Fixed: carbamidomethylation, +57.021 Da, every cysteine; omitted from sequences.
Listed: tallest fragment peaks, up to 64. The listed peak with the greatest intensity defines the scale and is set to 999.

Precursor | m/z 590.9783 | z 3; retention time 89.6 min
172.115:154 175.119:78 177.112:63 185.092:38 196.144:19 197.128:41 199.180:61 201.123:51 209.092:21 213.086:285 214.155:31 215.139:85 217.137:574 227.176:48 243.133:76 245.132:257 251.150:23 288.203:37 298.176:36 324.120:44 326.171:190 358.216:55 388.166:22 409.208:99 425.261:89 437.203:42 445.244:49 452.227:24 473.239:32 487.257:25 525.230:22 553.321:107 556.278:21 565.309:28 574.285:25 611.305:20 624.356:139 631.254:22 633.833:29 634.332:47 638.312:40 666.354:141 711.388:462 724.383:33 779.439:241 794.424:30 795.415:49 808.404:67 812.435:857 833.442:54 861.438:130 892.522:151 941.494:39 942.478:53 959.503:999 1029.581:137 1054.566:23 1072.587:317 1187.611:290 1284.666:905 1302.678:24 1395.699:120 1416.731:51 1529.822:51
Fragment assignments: 175.119 [y1]; 288.203 [y2]; 425.261 [y3]; 553.321 [y4]; 624.356 [y5]; 711.388 [y6]; 1072.587 [y9]; 1187.611 [y10]; 1284.666 [y11]; 245.132 [b2]; 358.216 [b3]; 487.257 [b4]; 795.415 [y7-NH3]; 942.478 [y8-NH3]; 633.833 [y11-H2O^2]; 1395.699 [y12-H2O]; 217.137 [a2]; 185.092 [int. PD-CO]; 199.180 [int. LL-CO]; 213.086 [int. PD]; 215.139 [int. LE-CO]; 227.176 [int. LL]; 243.133 [int. LE]; 251.150 [int. HL]; 326.171 [int. PDI]; 473.239 [int. PDIF]; 574.285 [int. PDIFT]
Sequence: MLLEPDIFTSAQHLR
Match confidence: 99%
Chemical formula: C79H127N21O23S; Precursor error: -0.2 ppm; Bond coverage: 11 of 14; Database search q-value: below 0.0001; Source protein: Guanylate kinase-like domain-containing protein (g.15032, A0A1B6F248); Neutral mass: 1769.913 Da; Residues the ladder does not order: M1-L2, I7-T9
Probable second peptide in the scan: QLLNCLHIITLYNR, charge 3, m/z 590.99; its peaks: 452.227 [y3]; 565.309 [y4]; 666.354 [y5]; 779.439 [y6]; 892.522 [y7]; 1029.581 [y8]; 1416.731 [y11]; 1529.822 [y12]

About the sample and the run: Conditions of this sample: organism: Cuerna striata; material: spermatostyles (pooled from several males); extract: SDS-PAGE gel slice, in-gel tryptic digest; fraction: gel slice 2. The peptides result from digestion with trypsin. Recorded on Orbitrap Fusion Lumos.